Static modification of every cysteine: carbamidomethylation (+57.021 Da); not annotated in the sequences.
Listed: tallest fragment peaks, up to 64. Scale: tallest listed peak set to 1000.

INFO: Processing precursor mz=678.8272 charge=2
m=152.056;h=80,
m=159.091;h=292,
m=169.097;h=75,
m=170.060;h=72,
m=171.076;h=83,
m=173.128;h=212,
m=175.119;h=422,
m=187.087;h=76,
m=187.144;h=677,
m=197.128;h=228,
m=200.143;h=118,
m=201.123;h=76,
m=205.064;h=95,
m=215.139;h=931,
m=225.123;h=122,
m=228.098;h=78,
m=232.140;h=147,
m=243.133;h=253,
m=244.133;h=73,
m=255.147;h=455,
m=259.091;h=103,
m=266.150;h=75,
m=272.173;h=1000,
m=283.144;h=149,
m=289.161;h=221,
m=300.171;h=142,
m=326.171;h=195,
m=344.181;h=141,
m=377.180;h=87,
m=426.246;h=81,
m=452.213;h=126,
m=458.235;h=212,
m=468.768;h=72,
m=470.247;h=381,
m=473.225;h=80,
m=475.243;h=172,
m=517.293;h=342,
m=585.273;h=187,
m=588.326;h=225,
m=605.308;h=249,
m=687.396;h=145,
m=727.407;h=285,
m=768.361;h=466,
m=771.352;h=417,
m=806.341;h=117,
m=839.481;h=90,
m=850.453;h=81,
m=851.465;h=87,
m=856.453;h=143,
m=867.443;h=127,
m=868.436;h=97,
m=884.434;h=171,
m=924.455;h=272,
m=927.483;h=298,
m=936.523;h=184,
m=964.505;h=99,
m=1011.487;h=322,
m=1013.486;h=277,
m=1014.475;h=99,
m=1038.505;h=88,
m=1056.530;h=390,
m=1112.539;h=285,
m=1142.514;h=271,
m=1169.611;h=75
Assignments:
y1+ +R 175.119
y4+ +GHT 470.247
y5+ +D 585.273
y6+ +W 771.352
y7+ +L 884.434
y8+ +E 1013.486
y9+ +E 1142.514
b2+ +TL 215.139
b3+ +E 344.181
b4+ +E 473.225
b2-H2O+ 197.128
b3-H2O+ 326.171
a2+ 187.144
immonium W 159.091
First choice: TLEELWDGHTR 99%
Modifications: none
Intensity explained: 34%
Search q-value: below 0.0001
Species: Ruegeria pomeroyi
Precursor neutral mass: 1355.640 Da
Residues whose order the peaks leave open: T1-L2, G8-T10
Looks chimeric with: ELTSGVYFGEPR/2 at m/z 677.84, with b2+ 243.133, y2+ 272.173, y4+ 458.235, y8+ 924.455, y9+ 1011.487, y10+ 1112.539

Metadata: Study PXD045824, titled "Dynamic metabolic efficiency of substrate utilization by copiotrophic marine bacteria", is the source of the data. The study covers Alteromonas macleodii and Ruegeria pomeroyi DSS-3. Sample conditions: strain: DSS-3; material: cells; medium: glucose + acetate. The protease here was trypsin. Acquisition was done on Orbitrap Fusion.